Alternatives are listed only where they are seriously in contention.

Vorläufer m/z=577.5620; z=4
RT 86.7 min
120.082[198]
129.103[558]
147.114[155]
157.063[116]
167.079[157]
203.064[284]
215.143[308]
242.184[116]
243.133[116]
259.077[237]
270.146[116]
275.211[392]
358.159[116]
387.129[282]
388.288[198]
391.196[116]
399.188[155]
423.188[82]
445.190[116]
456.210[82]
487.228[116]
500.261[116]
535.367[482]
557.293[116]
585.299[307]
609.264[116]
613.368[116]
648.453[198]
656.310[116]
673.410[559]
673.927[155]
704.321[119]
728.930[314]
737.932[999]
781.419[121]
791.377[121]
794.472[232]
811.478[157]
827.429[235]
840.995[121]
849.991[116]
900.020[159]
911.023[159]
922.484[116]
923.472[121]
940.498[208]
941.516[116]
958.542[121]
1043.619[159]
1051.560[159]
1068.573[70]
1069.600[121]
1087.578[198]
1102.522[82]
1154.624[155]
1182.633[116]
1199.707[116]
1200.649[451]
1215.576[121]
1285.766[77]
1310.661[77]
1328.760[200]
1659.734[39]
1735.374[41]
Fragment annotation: y12 2+ (737.932) | y11 2+ (673.410) | y1-H2O (129.103) | y4 (535.367) | y2 (275.211) | y12-H2O 2+ (728.930) | b2 (203.064) | y13 2+ (794.472) | imm. F (120.082) | y3 (388.288) | y5 (648.453) | y1 (147.114) | internal DLE (358.159) | b4 (445.190) | y14-NH3 2+ (849.991)
Proposed sequence: SDLEM[+15.9949]QIEGLREELIFLKK (almost certain, 99%)
Formula: C102H171N25O33S; Monoisotopic mass: 2306.2192 Da; Share of listed intensity explained: 41%; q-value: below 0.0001; Precursor neutral mass: 2306.219 Da

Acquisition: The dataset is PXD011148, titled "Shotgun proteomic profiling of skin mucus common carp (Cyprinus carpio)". Species of origin: Cyprinus carpio. The sample: material: skin mucus; treatment: Ichthyophthirius multifiliis exposure by cohabitation; time: 9 days post-exposure; group: exposed 9 days. Digestion: trypsin. Which instrument? TripleTOF 5600.